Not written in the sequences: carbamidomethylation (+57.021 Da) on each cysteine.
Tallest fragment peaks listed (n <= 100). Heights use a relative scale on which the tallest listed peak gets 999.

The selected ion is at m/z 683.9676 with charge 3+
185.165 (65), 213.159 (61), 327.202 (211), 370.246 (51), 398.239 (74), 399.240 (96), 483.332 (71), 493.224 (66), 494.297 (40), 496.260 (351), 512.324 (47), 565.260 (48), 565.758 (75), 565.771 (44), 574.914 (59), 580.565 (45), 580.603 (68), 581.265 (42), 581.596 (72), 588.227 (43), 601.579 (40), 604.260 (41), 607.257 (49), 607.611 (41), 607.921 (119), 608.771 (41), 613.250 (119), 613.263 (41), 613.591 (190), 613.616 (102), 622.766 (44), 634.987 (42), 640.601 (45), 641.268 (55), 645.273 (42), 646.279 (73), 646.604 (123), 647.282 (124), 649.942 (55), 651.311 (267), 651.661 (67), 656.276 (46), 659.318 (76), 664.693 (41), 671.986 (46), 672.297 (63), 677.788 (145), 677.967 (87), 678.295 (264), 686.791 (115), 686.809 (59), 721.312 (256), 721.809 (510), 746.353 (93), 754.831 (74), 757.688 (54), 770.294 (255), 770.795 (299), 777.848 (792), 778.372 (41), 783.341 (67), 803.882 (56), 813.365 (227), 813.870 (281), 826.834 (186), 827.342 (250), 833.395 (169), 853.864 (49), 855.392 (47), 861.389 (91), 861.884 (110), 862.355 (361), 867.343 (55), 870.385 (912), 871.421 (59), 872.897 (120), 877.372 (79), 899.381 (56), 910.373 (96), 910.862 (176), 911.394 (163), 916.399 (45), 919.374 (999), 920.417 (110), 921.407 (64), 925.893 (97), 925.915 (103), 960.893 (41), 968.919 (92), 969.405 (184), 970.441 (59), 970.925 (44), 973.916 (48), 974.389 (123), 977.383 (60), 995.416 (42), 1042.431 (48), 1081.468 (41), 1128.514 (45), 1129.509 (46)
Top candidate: LVNALS[+79.9663]EDTGHSSYPSHR
Confidence in the match: 65%
Competing matches: LVNALSEDT[+79.9663]GHSSYPSHR (confidence 35%)
The site of the modification is ambiguous.
Taxon: Homo sapiens
Fragment assignments (best match):
496.26 → y4
659.32 → y5
746.35 → y6
833.40 → y7
970.44 → y8
1128.51 → y10
686.79 → y12^2+
770.29 → y13^2+
826.83 → y14^2+
862.36 → y15^2+
919.37 → y16^2+
613.25 → y16^3+
968.92 → y17^2+
646.28 → y17^3+
213.16 → b2
327.20 → b3
398.24 → b4
613.26 → y11-18^2+
677.79 → y12-18^2+
721.31 → y13-98^2+
777.85 → y14-98^2+
813.37 → y15-98^2+
870.39 → y16-98^2+
910.37 → y16-18^2+
910.86 → y16-17^2+
494.30 → b5-17
185.17 → a2
370.25 → a4
651.31 → parent-98^3+
677.97 → parent-18^3+
678.30 → parent-17^3+
770.80 → y13^2+ 13C
813.87 → y15-98^2+ 13C
827.34 → y14^2+ 13C
1129.51 → y10 13C

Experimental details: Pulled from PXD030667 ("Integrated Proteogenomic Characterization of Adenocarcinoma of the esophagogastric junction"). The material is from Homo sapiens. Digestion protease: trypsin. Which instrument? autoflex.